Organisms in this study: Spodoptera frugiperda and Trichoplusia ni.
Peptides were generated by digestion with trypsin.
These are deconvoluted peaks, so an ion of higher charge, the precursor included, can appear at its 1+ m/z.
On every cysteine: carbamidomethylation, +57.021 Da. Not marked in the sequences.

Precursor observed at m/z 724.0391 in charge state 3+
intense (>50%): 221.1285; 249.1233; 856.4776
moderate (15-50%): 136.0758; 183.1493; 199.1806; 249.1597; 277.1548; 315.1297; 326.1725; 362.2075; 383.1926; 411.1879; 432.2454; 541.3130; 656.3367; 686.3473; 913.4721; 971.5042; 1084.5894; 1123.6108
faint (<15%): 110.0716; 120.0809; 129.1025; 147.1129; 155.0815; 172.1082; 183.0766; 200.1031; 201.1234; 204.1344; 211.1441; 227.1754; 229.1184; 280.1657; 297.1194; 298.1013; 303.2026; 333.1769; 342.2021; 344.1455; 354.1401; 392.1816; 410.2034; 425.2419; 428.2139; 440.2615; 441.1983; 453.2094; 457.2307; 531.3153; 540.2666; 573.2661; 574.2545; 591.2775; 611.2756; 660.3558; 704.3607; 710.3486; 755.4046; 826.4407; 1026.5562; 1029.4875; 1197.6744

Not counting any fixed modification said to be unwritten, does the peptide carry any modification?
The answer is no.

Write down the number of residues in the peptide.
It contains 20 residues.

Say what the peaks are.
| m/z | ion |
|---|---|
| 147.1129 | y1+ |
| 204.1344 | y2+ |
| 303.2026 | y3+ |
| 440.2615 | y4+ |
| 541.3130 | y5+ |
| 656.3367 | y6+ |
| 755.4046 | y7+ |
| 826.4407 | y8+ |
| 913.4721 | y9+ |
| 1026.5562 | y10+ |
| 1123.6108 | y11+ |
| 200.1031 | b2+ |
| 315.1297 | b3+ |
| 428.2139 | b4+ |
| 591.2775 | b5+ |
| 704.3607 | b6+ |
| 129.1025 | y1-H2O+ |
| 183.0766 | b2-NH3+ |
| 297.1194 | b3-H2O+ |
| 298.1013 | b3-NH3+ |
| 410.2034 | b4-H2O+ |
| 411.1879 | b4-NH3+ |
| 573.2661 | b5-H2O+ |
| 574.2545 | b5-NH3+ |
| 686.3473 | b6-H2O+ |
| 1029.4875 | b9-H2O+ |
| 172.1082 | a2+ |
| 326.1725 | internal DPL |
| 342.2021 | internal LLD |
| 344.1455 | internal LDD |
| 354.1401 | internal DTH |
| 392.1816 | internal DIY |
| 441.1983 | internal LDDP |
| 453.2094 | internal VDTH |
| 457.2307 | internal LLDD |
| 110.0716 | imm(H) |
| 136.0758 | imm(Y) |

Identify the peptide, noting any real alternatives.
  QADIYLLDDPLSAVDTHVGK: very strong

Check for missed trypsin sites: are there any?
None present.

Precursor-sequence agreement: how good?
Calculation gives m/z 724.0391, hence an error of 0.0 ppm.

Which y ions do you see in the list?
y1, y2, y3, y4, y5, y6, y7, y8, y9, y10 and y11.